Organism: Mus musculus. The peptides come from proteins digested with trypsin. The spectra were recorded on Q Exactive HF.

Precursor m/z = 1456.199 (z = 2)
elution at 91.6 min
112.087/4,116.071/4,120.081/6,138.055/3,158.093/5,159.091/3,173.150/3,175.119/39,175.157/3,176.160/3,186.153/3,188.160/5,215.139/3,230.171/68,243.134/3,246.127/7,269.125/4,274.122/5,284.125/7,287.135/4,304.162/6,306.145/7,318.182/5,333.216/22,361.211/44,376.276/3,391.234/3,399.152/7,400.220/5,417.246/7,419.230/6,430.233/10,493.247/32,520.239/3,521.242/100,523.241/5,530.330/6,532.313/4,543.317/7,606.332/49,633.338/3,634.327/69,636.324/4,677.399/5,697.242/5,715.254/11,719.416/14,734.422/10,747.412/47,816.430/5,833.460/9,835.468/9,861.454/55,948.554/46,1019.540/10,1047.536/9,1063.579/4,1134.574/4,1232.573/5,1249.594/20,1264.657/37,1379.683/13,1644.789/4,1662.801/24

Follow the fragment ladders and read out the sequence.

The precursor's neutral mass is 2910.383 Da, given m/z 1456.199 and charge 2+.

y ions, from the C-terminus, starting at water plus a proton (19.018):
y1 175.119: +156.101 = R
y2 304.162: +129.043 = E
y3 417.246: +113.084 = L/I
y4 530.330: +113.084 = L/I
y5 677.399: +147.069 = F
y6 734.422: +57.023 = G
y7 835.468: +101.046 = T
y8 948.554: +113.086 = L/I
y9 1063.579: +115.025 = D
y(n) 1264.657: +201.078 = a gap that fits N + S (order open)
y(n) 1379.683: +115.026 = D
y(n) 1662.801: +283.118 = a gap that fits P + W (order open)
Remainder from the last y ion to MH+: 1248.59 = a gap (residues unknown)

b ions in order from the N-terminus, measured from a proton (1.007):
b1 361.211: +360.204 = M with the terminal +229.16
b2 521.242: +160.031 = C(+57.02)
b3 634.327: +113.085 = L/I
b4 747.412: +113.085 = L/I
b5 861.454: +114.042 = N
b6 1047.536: +186.082 = W
b7 1134.574: +87.038 = S
b8 1249.594: +115.020 = D

These steps get as far as (+229.16)-MC(+57.02)LLNWSD[gap 283.118]D[gap 201.078]DLTGFLLER, leaving the gaps open. Mass does not tell L from I, so L stands for either.

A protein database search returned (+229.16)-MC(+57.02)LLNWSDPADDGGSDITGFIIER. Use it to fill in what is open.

The gap of 283.118 is PAD, calculated 283.117.
The gap of 201.078 is GGS, calculated 201.075.
The whole peptide comes to 2910.373 Da, against 2910.383 measured.

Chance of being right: 99%
Assigned peaks:
112.087,Imm-R-17
120.081,Imm-F
158.093,y1-17
159.091,Imm-W
175.119,y1
215.139,IT internal
230.171,tag ion
243.134,IE internal
246.127,C(+57.02)L-28 internal
274.122,C(+57.02)L internal
284.125,DPA internal
287.135,y2-17
304.162,y2
306.145,TGF internal
318.182,GFI internal
333.216,a1
361.211,b1
399.152,DPAD internal
400.220,y3-17
417.246,y3
419.230,ITGF internal
493.247,a2
521.242,b2
530.330,y4
606.332,a3
634.327,b3
677.399,y5
719.416,a4
734.422,y6
747.412,b4
833.460,a5
835.468,y7
861.454,b5
948.554,y8
1019.540,a6
1047.536,b6
1063.579,y9
1134.574,b7
1232.573,b8-17
1249.594,b8
1264.657,y12
1379.683,y13
1644.789,y16-18
1662.801,y16